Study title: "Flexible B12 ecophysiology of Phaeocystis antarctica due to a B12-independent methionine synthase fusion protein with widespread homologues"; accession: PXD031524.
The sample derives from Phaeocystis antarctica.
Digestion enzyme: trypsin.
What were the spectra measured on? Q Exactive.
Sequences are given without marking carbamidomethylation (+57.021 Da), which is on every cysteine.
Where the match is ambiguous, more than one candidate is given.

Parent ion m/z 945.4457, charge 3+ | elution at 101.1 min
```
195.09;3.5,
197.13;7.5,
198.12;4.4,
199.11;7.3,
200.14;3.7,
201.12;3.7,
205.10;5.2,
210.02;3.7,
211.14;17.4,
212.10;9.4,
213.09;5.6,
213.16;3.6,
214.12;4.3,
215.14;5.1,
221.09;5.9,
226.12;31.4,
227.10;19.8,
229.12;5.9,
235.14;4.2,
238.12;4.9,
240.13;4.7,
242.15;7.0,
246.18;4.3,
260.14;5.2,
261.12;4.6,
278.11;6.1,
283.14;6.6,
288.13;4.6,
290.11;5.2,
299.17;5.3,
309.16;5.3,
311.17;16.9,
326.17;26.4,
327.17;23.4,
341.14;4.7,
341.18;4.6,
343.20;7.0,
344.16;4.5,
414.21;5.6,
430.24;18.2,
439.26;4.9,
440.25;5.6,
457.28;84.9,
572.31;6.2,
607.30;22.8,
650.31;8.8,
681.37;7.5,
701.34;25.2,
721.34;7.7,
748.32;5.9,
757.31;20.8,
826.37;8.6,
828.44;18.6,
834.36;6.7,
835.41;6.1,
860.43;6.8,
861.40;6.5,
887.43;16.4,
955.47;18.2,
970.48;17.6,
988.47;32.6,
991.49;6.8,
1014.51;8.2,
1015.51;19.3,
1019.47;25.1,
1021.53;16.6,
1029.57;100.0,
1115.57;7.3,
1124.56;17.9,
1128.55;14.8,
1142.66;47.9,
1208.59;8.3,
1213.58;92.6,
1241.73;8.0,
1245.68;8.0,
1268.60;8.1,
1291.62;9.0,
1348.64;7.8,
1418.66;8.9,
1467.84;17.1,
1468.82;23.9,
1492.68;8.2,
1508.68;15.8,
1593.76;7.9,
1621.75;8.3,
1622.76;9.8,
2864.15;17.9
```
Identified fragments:
246.18 y2
309.16 PQT-H2O internal
311.17 PNV internal
327.17 PQT internal
343.20 y3-NH3
414.21 b3
440.25 y4-NH3
457.28 y4
572.31 y5
607.30 y10++
681.37 b6
701.34 y6
757.31 PQTWED internal
828.44 b7
887.43 y7
970.48 y8-H2O
988.47 y8
1014.51 b8
1128.55 b9
1213.58 y10
1291.62 b10
1348.64 b11
1508.68 b12
1593.76 a13
1621.75 b13
1622.76 b13 M+1
Plausible peptides:
1. LYHGPIFWNYGCLPQTWEDPNVK, probability 0.90
PTMs: only the fixed ones; Formula: C134H184N32O35S; Monoisotopic mass: 2833.3323 Da; Matched intensity: 42%; Cleavages seen: 15 of 22; Measured neutral mass: 2833.315 Da; Residues whose order the peaks leave open: L1-H3, G4-I6, P14-Q15, P20-N21, V22-K23